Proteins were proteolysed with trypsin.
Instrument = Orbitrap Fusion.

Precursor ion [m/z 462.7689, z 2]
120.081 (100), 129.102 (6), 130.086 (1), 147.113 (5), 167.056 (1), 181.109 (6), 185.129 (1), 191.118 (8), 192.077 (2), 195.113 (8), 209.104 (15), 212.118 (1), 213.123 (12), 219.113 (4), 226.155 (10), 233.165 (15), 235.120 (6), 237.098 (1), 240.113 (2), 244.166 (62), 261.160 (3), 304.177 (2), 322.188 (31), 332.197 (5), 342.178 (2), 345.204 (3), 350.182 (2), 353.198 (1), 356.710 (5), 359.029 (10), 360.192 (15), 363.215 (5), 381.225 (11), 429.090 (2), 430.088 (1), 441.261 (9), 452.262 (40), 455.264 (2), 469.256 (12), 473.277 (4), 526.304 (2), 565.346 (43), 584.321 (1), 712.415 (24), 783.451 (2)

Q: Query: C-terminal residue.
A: Lysine, symbol K.

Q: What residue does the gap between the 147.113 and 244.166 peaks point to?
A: Gap: 97.053 | Match: proline (P) | Residue mass: 97.053

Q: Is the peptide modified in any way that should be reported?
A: Yes, the peptide has formylation on the N-terminus.

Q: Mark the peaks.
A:
- 147.11: y1 +K
- 244.17: y2 +P
- 381.23: y3 +H
- 452.26: y4 +A
- 565.35: y5 +I
- 712.42: y6 +F
- 356.71: y6++
- 783.45: y7 +A
- 213.12: b2 +[+27.9949]-LA
- 360.19: b3 +F
- 473.28: b4 +I
- 129.10: y1-H2O
- 130.09: y1-NH3
- 226.16: y2-H2O
- 363.22: y3-H2O
- 195.11: b2-H2O
- 342.18: b3-H2O
- 455.26: b4-H2O
- 526.30: b5-H2O
- 185.13: a2
- 332.20: a3
- 181.11: int(AH-CO)
- 191.12: int(AF-CO)
- 209.10: int(AH)
- 219.11: int(AF)
- 233.17: int(FI-CO)
- 235.12: int(HP)
- 261.16: int(FI)
- 322.19: int(IAH)
- 469.26: int(FIAH)
- 120.08: imm. F

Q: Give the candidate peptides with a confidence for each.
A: [+27.9949]-LAFIAHPK - 0.90

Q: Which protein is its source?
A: Large ribosomal subunit protein eL29 (Rpl29, P47915), residues 94 to 101; it is shared, with other genes numbering 1.

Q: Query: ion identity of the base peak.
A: The signal at m/z 120.081 corresponds to imm. F, namely the immonium ion of phenylalanine.

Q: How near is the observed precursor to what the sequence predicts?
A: The error is +0.4 ppm relative to the theoretical m/z of 462.7687.

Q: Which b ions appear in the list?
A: b2, b3 and b4.